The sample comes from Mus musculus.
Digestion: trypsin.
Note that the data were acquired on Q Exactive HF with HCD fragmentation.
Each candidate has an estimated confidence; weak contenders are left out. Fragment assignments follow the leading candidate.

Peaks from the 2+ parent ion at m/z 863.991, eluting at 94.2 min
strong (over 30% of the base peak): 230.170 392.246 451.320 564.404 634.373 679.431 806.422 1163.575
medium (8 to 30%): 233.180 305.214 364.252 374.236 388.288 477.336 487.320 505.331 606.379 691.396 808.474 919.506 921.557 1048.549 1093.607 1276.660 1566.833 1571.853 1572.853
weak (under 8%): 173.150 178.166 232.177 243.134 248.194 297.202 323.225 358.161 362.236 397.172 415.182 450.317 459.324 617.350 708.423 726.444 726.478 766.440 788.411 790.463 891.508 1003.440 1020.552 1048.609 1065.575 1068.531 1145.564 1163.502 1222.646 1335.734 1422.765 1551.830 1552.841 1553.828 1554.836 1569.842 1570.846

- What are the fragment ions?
  - 451.32: y1+
- 564.40: y2+
- 679.43: y3+
- 808.47: y4+
- 921.56: y5+
- 1093.61: y7+
- 1222.65: y8+
- 1335.73: y9+
- 392.25: b1+
- 505.33: b2+
- 634.37: b3+
- 691.40: b4+
- 806.42: b5+
- 919.51: b6+
- 1048.55: b7+
- 1163.58: b8+
- 1276.66: b9+
- 790.46: y4-H2O+
- 487.32: b2-H2O+
- 788.41: b5-H2O+
- 1145.56: b8-H2O+
- 364.25: a1+
- 477.34: a2+
- 606.38: a3+
- 891.51: a6+
- 1020.55: a7+
- 243.13: internal-LE
- 358.16: internal-DLE
- 415.18: internal-LEGD
- 305.21: whole tag

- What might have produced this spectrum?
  {"[TMTpro]-SLEGDLEDLK[TMTpro]": "99%"}

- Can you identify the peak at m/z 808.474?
  Assignment for m/z 808.474: y4+, i.e. the last 4 residues (EDLK), charge 1+.

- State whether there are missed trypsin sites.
  No, none.

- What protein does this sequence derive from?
  Lamin-B1 (Lmnb1, P14733), residues 159 to 168.

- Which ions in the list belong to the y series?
  y1, y2, y3, y4, y5, y7, y8 and y9.